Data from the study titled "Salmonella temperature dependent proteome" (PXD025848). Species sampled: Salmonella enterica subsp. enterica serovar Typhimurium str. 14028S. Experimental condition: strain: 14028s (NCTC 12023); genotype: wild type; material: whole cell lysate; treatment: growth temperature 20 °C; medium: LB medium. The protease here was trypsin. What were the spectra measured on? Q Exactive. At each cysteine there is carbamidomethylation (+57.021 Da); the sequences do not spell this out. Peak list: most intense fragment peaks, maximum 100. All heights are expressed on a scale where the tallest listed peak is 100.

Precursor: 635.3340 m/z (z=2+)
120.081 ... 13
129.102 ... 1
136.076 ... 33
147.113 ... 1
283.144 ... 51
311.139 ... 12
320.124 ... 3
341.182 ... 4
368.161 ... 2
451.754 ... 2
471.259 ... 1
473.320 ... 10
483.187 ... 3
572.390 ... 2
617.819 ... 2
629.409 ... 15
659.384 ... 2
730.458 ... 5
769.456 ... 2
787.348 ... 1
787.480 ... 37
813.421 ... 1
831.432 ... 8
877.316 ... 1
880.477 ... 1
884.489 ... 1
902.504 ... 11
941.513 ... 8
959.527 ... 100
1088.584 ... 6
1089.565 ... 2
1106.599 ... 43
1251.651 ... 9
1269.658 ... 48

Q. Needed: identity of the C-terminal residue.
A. The residue is lysine (K).

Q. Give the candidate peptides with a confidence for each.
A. {"YFGDGTGVGLRK": "99%"}

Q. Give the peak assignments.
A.
- imm(F), 120.08
- y1-H2O, 129.10
- imm(Y), 136.08
- y1, 147.11
- a2, 283.14
- b2, 311.14
- int(FGD), 320.12
- b3, 368.16
- y9^2, 451.75
- y10-H2O^2, 471.26
- y4, 473.32
- b4, 483.19
- y5, 572.39
- y6, 629.41
- y7, 730.46
- y8, 787.48
- y9-H2O, 884.49
- y9, 902.50
- y10-H2O, 941.51
- y10, 959.53
- y11-H2O, 1088.58
- y11-NH3, 1089.57
- y11, 1106.60
- parent, 1269.66